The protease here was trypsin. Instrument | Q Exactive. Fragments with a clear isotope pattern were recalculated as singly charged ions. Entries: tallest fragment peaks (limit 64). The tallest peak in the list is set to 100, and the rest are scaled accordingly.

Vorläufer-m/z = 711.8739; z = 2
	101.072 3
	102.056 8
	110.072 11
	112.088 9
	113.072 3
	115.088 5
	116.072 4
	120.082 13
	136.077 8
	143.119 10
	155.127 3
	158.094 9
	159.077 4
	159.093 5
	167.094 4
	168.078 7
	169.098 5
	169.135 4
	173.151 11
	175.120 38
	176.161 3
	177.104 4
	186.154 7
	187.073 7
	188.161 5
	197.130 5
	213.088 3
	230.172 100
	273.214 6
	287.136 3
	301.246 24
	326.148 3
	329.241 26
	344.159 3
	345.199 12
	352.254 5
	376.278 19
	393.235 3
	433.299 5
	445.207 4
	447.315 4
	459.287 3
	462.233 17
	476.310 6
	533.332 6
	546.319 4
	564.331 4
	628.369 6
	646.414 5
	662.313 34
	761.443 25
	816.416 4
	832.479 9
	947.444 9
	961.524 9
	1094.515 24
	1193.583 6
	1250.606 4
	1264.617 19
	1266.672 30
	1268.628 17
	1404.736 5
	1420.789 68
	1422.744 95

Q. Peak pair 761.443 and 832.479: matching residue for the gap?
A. It works out to 71.036, which fits alanine (A) (residue mass 71.037).

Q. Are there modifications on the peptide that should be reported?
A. Modified: yes (a TMT 6/10/11-plex tag on the N-terminus).

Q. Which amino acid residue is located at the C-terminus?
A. R (arginine).

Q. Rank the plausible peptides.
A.
* [TMT6plex]-VFGLDAETGER (near certain, 99%)

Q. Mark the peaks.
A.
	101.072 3 [unassigned]
	102.056 8 [E immonium]
	110.072 11 [unassigned]
	112.088 9 [R-NH3 immonium]
	113.072 3 [unassigned]
	115.088 5 [unassigned]
	116.072 4 [unassigned]
	120.082 13 [F immonium]
	136.077 8 [unassigned]
	143.119 10 [unassigned]
	155.127 3 [unassigned]
	158.094 9 [y1-NH3]
	159.077 4 [unassigned]
	159.093 5 [unassigned]
	167.094 4 [unassigned]
	168.078 7 [unassigned]
	169.098 5 [unassigned]
	169.135 4 [unassigned]
	173.151 11 [unassigned]
	175.120 38 [y1]
	176.161 3 [unassigned]
	177.104 4 [unassigned]
	186.154 7 [unassigned]
	187.073 7 [unassigned]
	188.161 5 [unassigned]
	197.130 5 [unassigned]
	213.088 3 [unassigned]
	230.172 100 [whole tag]
	273.214 6 [unassigned]
	287.136 3 [y2-NH3]
	301.246 24 [a1]
	326.148 3 [unassigned]
	329.241 26 [b1]
	344.159 3 [y3-NH3]
	345.199 12 [unassigned]
	352.254 5 [unassigned]
	376.278 19 [unassigned]
	393.235 3 [unassigned]
	433.299 5 [unassigned]
	445.207 4 [y4-NH3]
	447.315 4 [unassigned]
	459.287 3 [unassigned]
	462.233 17 [y4]
	476.310 6 [b2]
	533.332 6 [b3]
	546.319 4 [unassigned]
	564.331 4 [unassigned]
	628.369 6 [unassigned]
	646.414 5 [b4]
	662.313 34 [y6]
	761.443 25 [b5]
	816.416 4 [unassigned]
	832.479 9 [b6]
	947.444 9 [y9]
	961.524 9 [b7]
	1094.515 24 [y10]
	1193.583 6 [unassigned]
	1250.606 4 [unassigned]
	1264.617 19 [unassigned]
	1266.672 30 [unassigned]
	1268.628 17 [unassigned]
	1404.736 5 [unassigned]
	1420.789 68 [unassigned]
	1422.744 95 [prec]

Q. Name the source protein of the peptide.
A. Outer membrane protein assembly factor BamB (bamB, Q0K965), residues 169 to 179.

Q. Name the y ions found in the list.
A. y1, y4, y6, y9 and y10.